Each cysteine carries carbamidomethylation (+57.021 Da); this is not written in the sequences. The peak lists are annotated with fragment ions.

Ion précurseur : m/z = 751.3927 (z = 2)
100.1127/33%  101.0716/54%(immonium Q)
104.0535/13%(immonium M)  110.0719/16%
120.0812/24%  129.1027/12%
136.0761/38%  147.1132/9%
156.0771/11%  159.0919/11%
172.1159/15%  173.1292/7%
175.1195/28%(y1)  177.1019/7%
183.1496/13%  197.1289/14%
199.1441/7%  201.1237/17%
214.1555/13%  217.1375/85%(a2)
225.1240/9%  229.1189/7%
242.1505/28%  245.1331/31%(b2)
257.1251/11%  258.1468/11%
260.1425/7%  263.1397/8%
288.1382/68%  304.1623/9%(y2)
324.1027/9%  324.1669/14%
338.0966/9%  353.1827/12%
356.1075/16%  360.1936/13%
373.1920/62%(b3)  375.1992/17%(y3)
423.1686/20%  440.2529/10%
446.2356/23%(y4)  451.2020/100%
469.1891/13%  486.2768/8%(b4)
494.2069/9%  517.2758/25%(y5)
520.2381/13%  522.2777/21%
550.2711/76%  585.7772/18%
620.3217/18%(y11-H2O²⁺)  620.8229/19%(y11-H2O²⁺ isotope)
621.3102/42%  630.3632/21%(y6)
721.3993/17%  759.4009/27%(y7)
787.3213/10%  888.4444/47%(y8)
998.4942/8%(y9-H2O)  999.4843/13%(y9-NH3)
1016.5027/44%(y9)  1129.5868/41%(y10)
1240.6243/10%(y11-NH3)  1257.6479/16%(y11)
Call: MIQLQEELAAAER
ID confidence: 99%
Could also be: n/a
Chemical formula: C63H108N18O22S; Monoisotopic mass: 1500.7606 Da; Precursor error: +6.8 ppm; Explained intensity: 43%; Bonds covered: 11 of 12; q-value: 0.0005; Protein: Myosin-9 (MYH9, P35579); Protein positions: 1682-1694; Taxon: Homo sapiens; Cleavage: one end was not made by the enzyme

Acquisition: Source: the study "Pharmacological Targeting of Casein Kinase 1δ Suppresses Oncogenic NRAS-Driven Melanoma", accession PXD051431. The sample under study is from Homo sapiens. Experimental condition: strain: SK-MEL-103; material: cells; treatment: bait: FLAG-S-NRAS Q61R; extract: tandem affinity purification (anti-FLAG then S-protein). Proteolysis was carried out with trypsin. Run on Q Exactive, fragmented with HCD.